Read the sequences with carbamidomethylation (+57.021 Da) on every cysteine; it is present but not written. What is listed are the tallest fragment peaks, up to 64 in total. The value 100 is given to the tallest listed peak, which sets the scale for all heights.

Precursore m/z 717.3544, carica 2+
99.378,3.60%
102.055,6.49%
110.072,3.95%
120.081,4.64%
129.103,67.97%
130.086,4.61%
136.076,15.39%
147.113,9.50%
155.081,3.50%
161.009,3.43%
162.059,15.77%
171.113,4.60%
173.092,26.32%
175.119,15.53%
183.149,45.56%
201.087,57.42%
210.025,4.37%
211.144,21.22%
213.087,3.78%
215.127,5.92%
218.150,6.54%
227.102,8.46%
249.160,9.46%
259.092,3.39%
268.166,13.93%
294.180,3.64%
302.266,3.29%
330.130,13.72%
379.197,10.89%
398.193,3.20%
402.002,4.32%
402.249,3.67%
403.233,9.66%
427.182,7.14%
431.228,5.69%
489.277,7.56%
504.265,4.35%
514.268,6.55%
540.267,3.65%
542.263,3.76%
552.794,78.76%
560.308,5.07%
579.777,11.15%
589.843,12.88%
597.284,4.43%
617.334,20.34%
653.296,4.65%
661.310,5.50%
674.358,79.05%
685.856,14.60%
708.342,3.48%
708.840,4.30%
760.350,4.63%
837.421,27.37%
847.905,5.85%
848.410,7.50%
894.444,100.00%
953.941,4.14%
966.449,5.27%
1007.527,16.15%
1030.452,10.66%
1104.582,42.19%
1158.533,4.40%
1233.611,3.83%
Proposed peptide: AEEPIGYGGASGAVR
Estimated confidence: confident
Modifications: none
Molecular formula: C61H96N18O22
Mass error: -0.3 ppm
Share of listed intensity explained: 69%
Bonds covered: 10 of 14
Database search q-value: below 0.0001
Source protein: Casein kinase I (CK, D7FMN1)
Position in protein: 423-437
Protein's organism: Ectocarpus siliculosus
Residues the ladder does not order: A1-E2, G9-A10, G12-V14
Marked peaks: 894.444 (y10); 674.358 (y8); 552.794 (y12++); 201.087 (b2); 183.149 (int PI-CO); 1104.582 (y12); 837.421 (y9); 173.092 (a2); 211.144 (int PI); 617.334 (y7); 1007.527 (y11); 175.119 (y1); 136.076 (imm Y); 268.166 (int PIG); 330.130 (b3); 227.102 (int EP); 489.277 (y5); 427.182 (b4); 102.055 (imm E); 431.228 (int PIGY); 760.350 (b7); 171.113 (int IG); 597.284 (b6); 504.265 (y11++); 708.840 (parent-NH3++); 402.249 (y4); 540.267 (b5); 708.342 (parent-H2O++); 259.092 (int EE)

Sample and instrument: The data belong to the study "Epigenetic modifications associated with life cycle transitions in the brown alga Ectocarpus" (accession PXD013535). The sample under study is from Ectocarpus siliculosus. Recorded for this sample: strain: Ec32; material: histones from isolated nuclei; extract: acid-extracted histones, SDS-PAGE gel band, protease digest. Protease used: trypsin. Fragmentation: HCD; instrument: Q Exactive HF-X.